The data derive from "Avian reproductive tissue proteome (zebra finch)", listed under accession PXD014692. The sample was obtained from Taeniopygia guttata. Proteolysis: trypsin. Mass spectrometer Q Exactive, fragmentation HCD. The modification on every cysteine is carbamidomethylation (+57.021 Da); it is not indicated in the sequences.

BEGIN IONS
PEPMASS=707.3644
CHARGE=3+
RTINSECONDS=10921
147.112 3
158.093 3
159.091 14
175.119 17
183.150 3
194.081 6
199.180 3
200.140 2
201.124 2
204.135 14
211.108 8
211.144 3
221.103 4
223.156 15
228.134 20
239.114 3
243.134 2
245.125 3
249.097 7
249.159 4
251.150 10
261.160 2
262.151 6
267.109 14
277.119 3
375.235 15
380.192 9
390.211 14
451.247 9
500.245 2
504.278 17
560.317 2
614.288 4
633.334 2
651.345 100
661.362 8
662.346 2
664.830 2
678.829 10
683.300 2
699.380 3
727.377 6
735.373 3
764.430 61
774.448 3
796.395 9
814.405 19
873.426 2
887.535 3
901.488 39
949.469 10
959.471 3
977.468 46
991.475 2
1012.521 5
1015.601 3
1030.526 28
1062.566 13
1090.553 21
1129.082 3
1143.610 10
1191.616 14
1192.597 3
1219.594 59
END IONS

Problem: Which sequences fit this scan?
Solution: LDRDNLSYIEHIFEISR
Chance of being right: 0.99

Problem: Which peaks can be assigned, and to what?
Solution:
158.093	y_1-NH3
175.119	y_1
200.140	int NL-CO
201.124	a_2
211.108	b_2-H2O
223.156	int HI-CO
228.134	int NL
239.114	int EH-CO
243.134	int IE
245.125	y_2-NH3
249.097	int EH-H2O
251.150	int HI
261.160	int IF
262.151	y_2
267.109	int EH
277.119	int FE
375.235	y_3
380.192	int IEH
451.247	y_7^2
500.245	b_4
504.278	y_4
614.288	b_5
633.334	y_5-H2O
651.345	y_5
678.829	b_11^2
699.380	a_6
727.377	b_6
735.373	b_12^2
764.430	y_6
796.395	b_7-H2O
814.405	b_7
873.426	b_14^2
901.488	y_7
949.469	a_8
977.468	b_8
1012.521	y_8-H2O
1030.526	y_8
1090.553	b_9
1143.610	y_9
1219.594	b_10